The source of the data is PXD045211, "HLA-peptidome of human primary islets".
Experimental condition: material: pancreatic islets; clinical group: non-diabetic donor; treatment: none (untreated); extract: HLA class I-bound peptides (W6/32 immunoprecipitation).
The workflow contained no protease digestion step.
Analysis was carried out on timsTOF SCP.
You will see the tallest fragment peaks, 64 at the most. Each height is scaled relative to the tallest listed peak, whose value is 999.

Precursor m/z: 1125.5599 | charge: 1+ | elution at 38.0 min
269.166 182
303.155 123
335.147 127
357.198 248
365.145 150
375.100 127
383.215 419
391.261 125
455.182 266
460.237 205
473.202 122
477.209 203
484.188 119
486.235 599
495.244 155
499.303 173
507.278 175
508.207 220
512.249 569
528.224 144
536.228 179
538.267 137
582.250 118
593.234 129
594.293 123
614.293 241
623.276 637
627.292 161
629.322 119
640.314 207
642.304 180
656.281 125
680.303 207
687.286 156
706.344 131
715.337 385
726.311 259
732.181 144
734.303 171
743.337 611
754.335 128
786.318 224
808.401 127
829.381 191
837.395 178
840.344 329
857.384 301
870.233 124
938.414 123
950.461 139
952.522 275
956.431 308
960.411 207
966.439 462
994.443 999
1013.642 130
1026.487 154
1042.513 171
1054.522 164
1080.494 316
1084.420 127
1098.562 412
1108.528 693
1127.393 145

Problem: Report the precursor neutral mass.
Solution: Subtract 1.00728 from the m/z and multiply the result by 1: 1124.553 Da.

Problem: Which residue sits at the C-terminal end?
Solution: Leucine or isoleucine, L/I.

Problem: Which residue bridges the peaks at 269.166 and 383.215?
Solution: The interval measures 114.049 and matches asparagine (N), residue mass 114.043.

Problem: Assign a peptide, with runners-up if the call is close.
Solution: {"GLWEQENHL": "probable, 90%"}

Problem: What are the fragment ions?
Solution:
994.443  b8
1108.528  parent-NH3
623.276  y5-NH3
743.337  b6
486.235  b4
512.249  y4
966.439  a8
383.215  y3
715.337  a6
840.344  b7-NH3
857.384  b7
726.311  b6-NH3
357.198  b3
614.293  b5
640.314  y5
829.381  a7
269.166  y2
938.414  y7-NH3